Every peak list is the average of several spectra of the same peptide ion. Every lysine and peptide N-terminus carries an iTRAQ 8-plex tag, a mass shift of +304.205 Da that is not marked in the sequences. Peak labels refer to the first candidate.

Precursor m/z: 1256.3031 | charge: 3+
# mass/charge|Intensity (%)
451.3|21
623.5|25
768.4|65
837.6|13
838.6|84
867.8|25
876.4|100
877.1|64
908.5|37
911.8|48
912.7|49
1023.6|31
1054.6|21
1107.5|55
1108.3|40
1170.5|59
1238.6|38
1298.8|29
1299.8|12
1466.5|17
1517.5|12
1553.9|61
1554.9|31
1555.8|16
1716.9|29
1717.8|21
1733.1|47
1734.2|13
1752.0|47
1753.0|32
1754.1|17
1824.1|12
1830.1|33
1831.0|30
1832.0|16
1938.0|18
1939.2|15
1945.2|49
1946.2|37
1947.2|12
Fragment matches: y1 = 451.3, y3 = 623.5, y6 = 908.5, y7 = 1023.6, y8 = 1170.5, y9 = 1298.8, y13 = 1752.0, y14++ = 911.8, y15 = 1938.0, y17++ = 1107.5, b5 = 838.6, b9 = 1238.6, b12 = 1553.9, b13 = 1716.9, b14 = 1830.1, b15 = 1945.2, y9 iso1 = 1299.8, b12 iso1 = 1554.9, b13 iso1 = 1717.8, y13 iso1 = 1753.0, b14 iso1 = 1831.0, y15 iso1 = 1939.2, b15 iso1 = 1946.2
Match: DAVTFPGFVDTVYLDAPNELQFDN[Deamidated]GLGDK
Probability: 90%
Modified residues: deamidation on N24
Theoretical neutral mass: 3765.8875 Da
Matched intensity: 61%

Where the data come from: Source species: Arabidopsis thaliana. Fragmentation was carried out by CID. Fragment m/z values are accurate only to about 0.5.